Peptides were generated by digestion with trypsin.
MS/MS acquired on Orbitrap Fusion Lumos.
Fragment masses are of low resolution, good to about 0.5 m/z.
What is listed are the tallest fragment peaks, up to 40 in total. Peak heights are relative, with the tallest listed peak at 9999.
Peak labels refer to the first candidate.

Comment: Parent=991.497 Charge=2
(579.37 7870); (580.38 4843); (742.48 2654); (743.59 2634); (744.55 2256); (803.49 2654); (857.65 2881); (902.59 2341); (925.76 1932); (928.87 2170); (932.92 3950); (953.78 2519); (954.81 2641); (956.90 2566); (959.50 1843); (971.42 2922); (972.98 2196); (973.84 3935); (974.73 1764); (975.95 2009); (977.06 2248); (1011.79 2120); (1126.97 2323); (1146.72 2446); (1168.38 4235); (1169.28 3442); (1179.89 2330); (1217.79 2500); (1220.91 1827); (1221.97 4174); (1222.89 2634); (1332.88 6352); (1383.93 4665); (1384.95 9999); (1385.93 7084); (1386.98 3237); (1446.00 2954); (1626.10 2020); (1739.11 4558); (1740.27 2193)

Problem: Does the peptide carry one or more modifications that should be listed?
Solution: No reportable modification.

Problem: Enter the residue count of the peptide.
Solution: 17 residues in total.

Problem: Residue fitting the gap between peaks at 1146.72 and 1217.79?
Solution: gap=71.07; residue=alanine (A); residue mass=71.04

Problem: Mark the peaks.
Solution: 803.49 (y7) | 902.59 (y8) | 1146.72 (y10) | 1179.89 (b10) | 1217.79 (y11) | 1332.88 (y12) | 1446.00 (y13) | 1626.10 (b14) | 1739.11 (b15) | 1740.27 (b15 M+1)

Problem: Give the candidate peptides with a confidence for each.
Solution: FLYLLDADEVDMAEIPK [99%]

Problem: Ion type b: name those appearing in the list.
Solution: b10, b14 and b15.